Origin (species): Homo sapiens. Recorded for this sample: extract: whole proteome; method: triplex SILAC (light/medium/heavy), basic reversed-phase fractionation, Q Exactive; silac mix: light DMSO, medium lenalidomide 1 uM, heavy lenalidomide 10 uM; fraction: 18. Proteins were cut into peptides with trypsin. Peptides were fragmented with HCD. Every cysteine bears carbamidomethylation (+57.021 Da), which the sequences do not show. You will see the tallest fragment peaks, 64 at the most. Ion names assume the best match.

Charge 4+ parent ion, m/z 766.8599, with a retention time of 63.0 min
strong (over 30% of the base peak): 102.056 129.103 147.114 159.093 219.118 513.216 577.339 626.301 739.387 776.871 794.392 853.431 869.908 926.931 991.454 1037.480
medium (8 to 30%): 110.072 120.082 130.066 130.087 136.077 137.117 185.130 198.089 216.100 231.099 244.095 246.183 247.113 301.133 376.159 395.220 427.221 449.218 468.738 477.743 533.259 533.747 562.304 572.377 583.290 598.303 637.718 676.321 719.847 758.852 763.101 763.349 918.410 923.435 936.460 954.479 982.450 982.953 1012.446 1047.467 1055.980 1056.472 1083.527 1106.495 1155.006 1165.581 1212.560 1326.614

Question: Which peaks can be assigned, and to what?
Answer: immonium W (159.093); y5+ (577.339); b6+ (739.387); b5+ (626.301); y1-H2O+ (129.103); y16++ (991.454); y13++ (776.871); y7+ (794.392); immonium E (102.056); y9+ (1037.480); b7+ (853.431); b4+ (513.216); y15++ (926.931); y1+ (147.114); y14++ (869.908); a2+ (219.118); immonium F (120.082); b8-H2O++ (468.738); b8+ (954.479); y16-H2O++ iso1 (982.953); y2+ (246.183); immonium H (110.072); y12++ (719.847); b8-H2O+ (936.460); y10+ (1165.581); b9+ (1083.527); y8+ (923.435); b7++ (427.221); b9-H2O++ (533.259); int NT (216.100); int TE (231.099); b8++ (477.743); a5+ (598.303); b5-CH4SO+ (562.304); b9-NH3++ (533.747); y16-H2O++ (982.450); y1-NH3+ (130.087); int EN (244.095); int NT-H2O (198.089); b4-CH4SO+ (449.218); y17-NH3++ (1047.467); b10+ (1212.560); int NW (301.133); y17++ (1055.980); b11+ (1326.614); y10++ (583.290); y18++ (1106.495); y19-NH3++ (1155.006); b2+ (247.113); b3+ (376.159)

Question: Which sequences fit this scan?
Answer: M(+15.99)VEHILNTEENWNSWKNEGCPSFVK [almost certain, 99%]

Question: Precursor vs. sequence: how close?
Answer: The calculated m/z is 766.8536, so the error is +8.2 ppm.

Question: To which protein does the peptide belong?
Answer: THO complex subunit 1 (THOC1, Q96FV9), residues 377 to 401.

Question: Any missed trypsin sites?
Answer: 1 left uncut: after K16.